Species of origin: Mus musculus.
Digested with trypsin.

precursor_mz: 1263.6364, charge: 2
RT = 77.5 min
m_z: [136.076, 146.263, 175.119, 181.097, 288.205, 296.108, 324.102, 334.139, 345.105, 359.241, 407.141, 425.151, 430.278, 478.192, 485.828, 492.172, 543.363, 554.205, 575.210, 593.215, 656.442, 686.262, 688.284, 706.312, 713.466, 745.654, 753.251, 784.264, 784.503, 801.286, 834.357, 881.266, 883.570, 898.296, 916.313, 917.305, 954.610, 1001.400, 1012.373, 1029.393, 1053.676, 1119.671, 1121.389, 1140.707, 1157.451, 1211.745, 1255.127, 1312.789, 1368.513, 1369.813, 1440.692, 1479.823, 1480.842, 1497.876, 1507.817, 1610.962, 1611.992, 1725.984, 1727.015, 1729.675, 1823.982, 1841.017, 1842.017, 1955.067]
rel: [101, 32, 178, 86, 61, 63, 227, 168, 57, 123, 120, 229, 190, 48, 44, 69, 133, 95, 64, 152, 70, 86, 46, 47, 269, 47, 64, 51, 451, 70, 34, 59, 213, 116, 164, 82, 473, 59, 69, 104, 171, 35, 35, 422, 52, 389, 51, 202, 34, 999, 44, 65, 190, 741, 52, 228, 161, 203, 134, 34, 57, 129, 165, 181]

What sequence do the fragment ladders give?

For precursor m/z 1263.6364 and charge 2+: neutral mass 2525.258 Da.

y ladder from the C-terminus, baseline water + proton = 19.018:
y1 175.119: +156.101 = R
y2 288.205: +113.086 = L/I
y3 359.241: +71.036 = A
y4 430.278: +71.037 = A
y5 543.363: +113.085 = L/I
y6 656.442: +113.079 = L/I
y7 713.466: +57.024 = G
y8 784.503: +71.037 = A
y9 883.570: +99.067 = V
y10 954.610: +71.040 = A
y11 1053.676: +99.066 = V
y12 1140.707: +87.031 = S
y13 1211.745: +71.038 = A
y14 1312.789: +101.044 = T
y15 1369.813: +57.024 = G
y16 1497.876: +128.063 = Q
y17 1610.962: +113.086 = L/I
y18 1725.984: +115.022 = D
y19 1841.017: +115.033 = D
y20 1955.067: +114.050 = N
Step from the last y ion to MH+: 571.20 = a gap, not read here

Reading from the N-terminal end, the b series starts at a proton (1.007):
b2 324.102: +323.095 = possibly C(+57.02) + Y (order not shown)
b3 425.151: +101.049 = T
b5 686.262: +261.111 = possibly F + N (order not shown)
b6 801.286: +115.024 = D
b7 916.313: +115.027 = D
b8 1029.393: +113.080 = L/I
b9 1157.451: +128.058 = Q

Between the cleavages of b 425.151 and y 1955.067, by the precursor mass: 147.05 = F

So far the sequence reads <323.095>TFNDDLQGTASVAVAGLLAALR, with masses in place of the unread parts. Leu and Ile weigh the same, so both are written L.

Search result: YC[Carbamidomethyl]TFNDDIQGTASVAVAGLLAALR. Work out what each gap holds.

323.095 = YC[Carbamidomethyl] (calculated 323.094)
Its calculated mass is 2525.258 Da, and the precursor gives 2525.258.

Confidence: 99%
Peak identities:
175.12	y1
288.21	y2
359.24	y3
430.28	y4
543.36	y5
656.44	y6
713.47	y7
784.50	y8
883.57	y9
954.61	y10
1053.68	y11
1140.71	y12
1211.75	y13
1312.79	y14
1369.81	y15
1497.88	y16
1610.96	y17
1725.98	y18
1841.02	y19
1955.07	y20
324.10	b2
425.15	b3
686.26	b5
801.29	b6
916.31	b7
1029.39	b8
1157.45	b9
1480.84	y16-NH3
1823.98	y19-NH3
407.14	b3-H2O
554.21	b4-H2O
784.26	b6-NH3
898.30	b7-H2O
1012.37	b8-NH3
296.11	a2
1001.40	a8
1255.13	precursor-NH3^2
345.11	internal NDD
478.19	internal TFND
492.17	internal FNDD
136.08	imm(Y)
1842.02	y19 13C